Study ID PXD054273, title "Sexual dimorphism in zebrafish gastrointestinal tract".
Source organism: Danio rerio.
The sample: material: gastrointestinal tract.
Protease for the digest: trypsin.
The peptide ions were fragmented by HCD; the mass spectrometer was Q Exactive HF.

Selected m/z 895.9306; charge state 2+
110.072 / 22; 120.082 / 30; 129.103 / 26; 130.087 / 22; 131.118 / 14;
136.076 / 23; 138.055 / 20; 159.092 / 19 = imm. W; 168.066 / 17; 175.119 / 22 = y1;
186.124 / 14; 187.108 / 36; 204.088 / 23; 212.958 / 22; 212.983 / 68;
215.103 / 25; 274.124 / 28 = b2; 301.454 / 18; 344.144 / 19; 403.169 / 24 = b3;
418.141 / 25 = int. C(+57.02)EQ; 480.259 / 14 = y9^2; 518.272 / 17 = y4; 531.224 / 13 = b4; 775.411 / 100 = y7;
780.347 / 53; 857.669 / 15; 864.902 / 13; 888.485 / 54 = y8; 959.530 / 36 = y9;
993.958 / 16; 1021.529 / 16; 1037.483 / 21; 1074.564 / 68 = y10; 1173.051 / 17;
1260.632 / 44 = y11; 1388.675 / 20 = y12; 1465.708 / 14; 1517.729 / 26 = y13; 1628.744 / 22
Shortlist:
1. IC(+57.02)EQWDALGSLTQNR, 99%
Mods: carbamidomethylation on C2 | Mass error: +2.7 ppm | Backbone bonds with an ion: 9 of 14 | Protein's organism: Danio rerio | Neutral mass: 1789.847 Da | Residues whose order the peaks leave open: I1-C2, G9-L11, T12-N14